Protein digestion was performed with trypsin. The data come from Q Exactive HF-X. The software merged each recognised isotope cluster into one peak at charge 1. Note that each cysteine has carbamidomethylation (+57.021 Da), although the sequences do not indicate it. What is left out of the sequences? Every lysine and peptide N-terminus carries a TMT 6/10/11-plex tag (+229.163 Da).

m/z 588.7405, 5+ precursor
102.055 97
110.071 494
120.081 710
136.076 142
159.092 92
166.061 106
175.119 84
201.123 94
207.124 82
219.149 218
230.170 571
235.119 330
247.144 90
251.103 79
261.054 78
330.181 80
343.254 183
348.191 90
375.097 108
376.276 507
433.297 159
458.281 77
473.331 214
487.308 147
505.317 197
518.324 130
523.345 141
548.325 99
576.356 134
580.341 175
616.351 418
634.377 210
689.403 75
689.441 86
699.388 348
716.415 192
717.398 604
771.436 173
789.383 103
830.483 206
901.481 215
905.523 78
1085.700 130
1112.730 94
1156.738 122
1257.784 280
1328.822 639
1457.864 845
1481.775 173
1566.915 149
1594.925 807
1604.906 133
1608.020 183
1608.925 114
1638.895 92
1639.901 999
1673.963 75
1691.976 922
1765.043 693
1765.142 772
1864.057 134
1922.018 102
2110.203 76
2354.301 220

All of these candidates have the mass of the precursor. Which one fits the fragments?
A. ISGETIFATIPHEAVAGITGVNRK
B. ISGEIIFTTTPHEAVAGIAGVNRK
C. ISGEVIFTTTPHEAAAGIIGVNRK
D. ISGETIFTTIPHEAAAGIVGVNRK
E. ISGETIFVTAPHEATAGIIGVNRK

E, peptide ISGETIFVTAPHEATAGIIGVNRK. Matched b and y ions stand at 7 for A, 4 for B, 7 for C, 7 for D and 15 for E.

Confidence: 0.99
Peak labels: y14 1691.976, y12 1457.864, y13 1594.925, imm(F) 120.081, y11 1328.822, b5 717.398, whole tag 230.170, y1 376.276, imm(H) 110.071, b4 616.351, b5-H2O 699.388, int. PH 235.119, y10 1257.784, int. FV-CO 219.149, b6 830.483, b1 343.254, b3 487.308, y16 1864.057, y8 1085.700, y9 1156.738, imm(E) 102.055, int. VT 201.123, int. FVT 348.191, int. FV 247.144, int. PH-CO 207.124, int. FVT-H2O 330.181, y18 2110.203, y14-H2O 1673.963, a5 689.403